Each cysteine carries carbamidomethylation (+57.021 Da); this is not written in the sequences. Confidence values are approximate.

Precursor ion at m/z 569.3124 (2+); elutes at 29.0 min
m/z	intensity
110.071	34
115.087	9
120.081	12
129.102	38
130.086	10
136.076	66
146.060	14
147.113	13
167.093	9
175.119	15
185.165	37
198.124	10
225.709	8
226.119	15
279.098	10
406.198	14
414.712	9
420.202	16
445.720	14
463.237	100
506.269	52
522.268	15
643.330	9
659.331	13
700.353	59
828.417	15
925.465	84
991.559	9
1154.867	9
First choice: LVPQGHPYAR
Conf.: 0.99
Modifications: none | Chemical formula: C52H80N16O13 | From protein: Uncharacterized protein (A0A3Q7HVH2) | Position in protein: 204-213 | Organism: Solanum lycopersicum | Order not fixed by the main ion series: L1-V2, P7-A9
Fragment assignments: 110.071 -> Imm-H, 136.076 -> Imm-Y, 175.119 -> y1, 185.165 -> a2, 198.124 -> internal PQ-CO, 226.119 -> internal PQ, 406.198 -> y7-NH3++, 414.712 -> y7++, 420.202 -> internal PQGH, 463.237 -> y8++, 506.269 -> y4, 643.330 -> y5, 700.353 -> y6, 828.417 -> y7, 925.465 -> y8

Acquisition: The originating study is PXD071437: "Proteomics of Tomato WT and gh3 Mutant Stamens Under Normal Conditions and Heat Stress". organism=Solanum lycopersicum. Experimental condition: strain: Micro-Tom; material: stamens from 10 mm floral buds. The peptides result from digestion with trypsin. Tandem mass spectra were obtained on Q Exactive.